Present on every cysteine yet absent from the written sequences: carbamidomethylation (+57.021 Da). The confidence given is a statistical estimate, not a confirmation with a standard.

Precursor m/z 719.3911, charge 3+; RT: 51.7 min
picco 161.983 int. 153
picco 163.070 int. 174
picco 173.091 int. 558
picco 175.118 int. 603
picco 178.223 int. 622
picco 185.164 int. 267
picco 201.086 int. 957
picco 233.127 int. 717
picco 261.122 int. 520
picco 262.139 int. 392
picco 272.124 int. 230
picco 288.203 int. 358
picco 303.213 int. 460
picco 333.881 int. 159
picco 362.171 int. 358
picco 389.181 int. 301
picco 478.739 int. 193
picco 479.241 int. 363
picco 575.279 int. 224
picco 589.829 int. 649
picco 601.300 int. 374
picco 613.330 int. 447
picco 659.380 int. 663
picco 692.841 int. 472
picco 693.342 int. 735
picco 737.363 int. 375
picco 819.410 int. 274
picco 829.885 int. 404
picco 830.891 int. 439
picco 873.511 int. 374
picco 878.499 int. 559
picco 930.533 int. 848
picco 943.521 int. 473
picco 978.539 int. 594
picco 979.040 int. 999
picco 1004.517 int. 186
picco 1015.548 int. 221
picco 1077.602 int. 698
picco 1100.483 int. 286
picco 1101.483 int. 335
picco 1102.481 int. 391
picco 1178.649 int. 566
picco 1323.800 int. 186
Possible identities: {"AEAETDAVKLLEQVGLADKR": "fairly high"}
Mods: none; Monoisotopic mass: 2155.1485 Da; Matched intensity: 31%; Species: Mycolicibacterium smegmatis; Measured neutral mass: 2155.151 Da
Identified fragments: 175.118 = y1, 303.213 = y2, 659.380 = y6, 1015.548 = y9, 878.499 = y16++, 978.539 = y18++, 201.086 = b2, 272.124 = b3, 173.091 = a2, 979.040 = y18++ 13C

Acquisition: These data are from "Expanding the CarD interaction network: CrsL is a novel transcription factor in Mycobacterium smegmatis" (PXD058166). This sample is of Mycolicibacterium smegmatis origin. Enzyme used for proteolysis: trypsin. The mass spectrometer used was Orbitrap Fusion Lumos, with HCD as the fragmentation method.